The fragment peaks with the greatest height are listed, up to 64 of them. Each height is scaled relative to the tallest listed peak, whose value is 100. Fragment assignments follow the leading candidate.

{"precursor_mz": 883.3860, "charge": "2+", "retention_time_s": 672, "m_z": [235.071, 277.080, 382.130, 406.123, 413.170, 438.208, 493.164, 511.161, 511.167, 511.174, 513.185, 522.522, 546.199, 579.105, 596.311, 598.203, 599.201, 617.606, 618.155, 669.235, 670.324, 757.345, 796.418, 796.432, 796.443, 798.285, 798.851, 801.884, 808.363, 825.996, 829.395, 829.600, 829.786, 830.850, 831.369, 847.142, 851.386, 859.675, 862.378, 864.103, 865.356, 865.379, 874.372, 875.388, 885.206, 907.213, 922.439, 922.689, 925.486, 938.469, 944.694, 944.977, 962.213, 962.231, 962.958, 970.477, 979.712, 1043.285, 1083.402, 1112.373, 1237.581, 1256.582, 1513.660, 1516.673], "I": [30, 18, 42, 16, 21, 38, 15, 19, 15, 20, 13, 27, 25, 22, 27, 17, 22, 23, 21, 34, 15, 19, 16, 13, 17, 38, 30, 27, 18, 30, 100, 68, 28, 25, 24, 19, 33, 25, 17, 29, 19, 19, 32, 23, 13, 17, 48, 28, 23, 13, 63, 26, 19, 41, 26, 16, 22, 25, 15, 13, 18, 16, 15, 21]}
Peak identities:
y3: 382.130
y7: 798.285
y6: 669.235
p-H2O++: 874.372
y2-H2O: 235.071
b5: 596.311
b15++: 830.850
b14++: 757.345
b12-H2O: 1237.581
y5: 598.203
internal EEM[+15.9949]: 406.123
y4: 511.167
b14: 1513.660
y4-H2O: 493.164
y10: 1083.402
b7: 796.432
Candidates: {"VRPQDSIGDEASEEM[+15.9949]S": "99%"}
Mods: oxidation on M15
Molecular formula: C69H112N20O32S
Error: +5.8 ppm
Explained intensity: 23%
Backbone bonds with an ion: 10 of 15
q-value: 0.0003
Organism: Mus musculus
Measured neutral mass: 1764.757 Da

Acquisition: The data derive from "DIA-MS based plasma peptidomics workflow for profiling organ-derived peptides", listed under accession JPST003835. This one is from Mus musculus. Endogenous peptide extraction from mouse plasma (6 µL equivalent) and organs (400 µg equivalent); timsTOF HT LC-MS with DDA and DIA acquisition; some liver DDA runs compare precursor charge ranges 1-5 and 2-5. Sample conditions: material: muscle; extract: endogenous peptide extract. Sample preparation did not include digestion with a protease. Acquisition instrument: timsTOF HT.